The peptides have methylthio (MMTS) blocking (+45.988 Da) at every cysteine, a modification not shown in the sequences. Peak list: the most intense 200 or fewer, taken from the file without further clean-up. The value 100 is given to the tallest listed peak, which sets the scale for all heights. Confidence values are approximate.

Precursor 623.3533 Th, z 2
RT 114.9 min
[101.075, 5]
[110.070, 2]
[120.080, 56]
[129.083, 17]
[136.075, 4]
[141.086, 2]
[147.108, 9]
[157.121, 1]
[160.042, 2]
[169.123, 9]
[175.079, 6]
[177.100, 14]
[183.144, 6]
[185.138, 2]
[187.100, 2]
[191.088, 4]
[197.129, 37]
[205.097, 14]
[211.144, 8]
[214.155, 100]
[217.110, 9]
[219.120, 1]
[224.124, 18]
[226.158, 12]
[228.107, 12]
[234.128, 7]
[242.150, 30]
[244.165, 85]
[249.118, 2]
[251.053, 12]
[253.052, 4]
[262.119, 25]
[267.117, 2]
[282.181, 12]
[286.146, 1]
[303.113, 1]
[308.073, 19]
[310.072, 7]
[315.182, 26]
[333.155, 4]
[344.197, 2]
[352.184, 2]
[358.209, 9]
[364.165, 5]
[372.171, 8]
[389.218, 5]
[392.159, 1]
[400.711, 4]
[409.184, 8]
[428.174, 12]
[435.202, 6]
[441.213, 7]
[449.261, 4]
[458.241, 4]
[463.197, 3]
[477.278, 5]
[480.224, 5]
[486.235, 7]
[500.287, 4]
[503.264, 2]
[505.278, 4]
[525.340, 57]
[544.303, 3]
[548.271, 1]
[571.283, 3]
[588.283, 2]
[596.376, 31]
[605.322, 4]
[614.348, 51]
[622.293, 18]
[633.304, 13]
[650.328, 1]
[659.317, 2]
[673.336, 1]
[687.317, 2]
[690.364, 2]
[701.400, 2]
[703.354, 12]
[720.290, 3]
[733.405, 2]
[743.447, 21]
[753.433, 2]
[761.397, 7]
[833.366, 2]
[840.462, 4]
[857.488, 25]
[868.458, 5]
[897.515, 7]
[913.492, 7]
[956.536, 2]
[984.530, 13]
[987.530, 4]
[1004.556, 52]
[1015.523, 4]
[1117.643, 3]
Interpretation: QIFNFAPLAPK
Estimated probability: 99%
Could also be: none found
Formula: C61H92N14O14 | Error: +0.2 ppm | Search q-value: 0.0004 | Organism: Heligmosomoides polygyrus | Residues whose order the peaks leave open: P7-A9, P10-K11
Interpreted peaks:
| m/z | ion |
|---|---|
| 244.165 | y2+ |
| 525.340 | y5+ |
| 596.376 | y6+ |
| 743.447 | y7+ |
| 857.488 | y8+ |
| 1004.556 | y9+ |
| 1117.643 | y10+ |
| 242.150 | b2+ |
| 389.218 | b3+ |
| 503.264 | b4+ |
| 650.328 | b5+ |
| 840.462 | y8-NH3+ |
| 987.530 | y9-NH3+ |
| 486.235 | b4-NH3+ |
| 633.304 | b5-NH3+ |
| 703.354 | b6-H2O+ |
| 913.492 | b8-H2O+ |
| 984.530 | b9-H2O+ |
| 214.155 | a2+ |
| 614.348 | parent-H2O++ |
| 211.144 | internal-PL |
| 262.119 | internal-FN |
| 282.181 | internal-APL |
| 333.155 | internal-NFA |
| 409.184 | internal-FNF |
| 480.224 | internal-FNFA |
| 120.080 | imm. F |

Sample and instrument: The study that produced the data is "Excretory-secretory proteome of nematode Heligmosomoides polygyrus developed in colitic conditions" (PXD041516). The sample comes from Heligmosomoides polygyrus bakeri. The sample: material: excretory-secretory products; time: L4 stage (6 days post infection). The protease used was trypsin. Measured on LTQ Orbitrap Elite.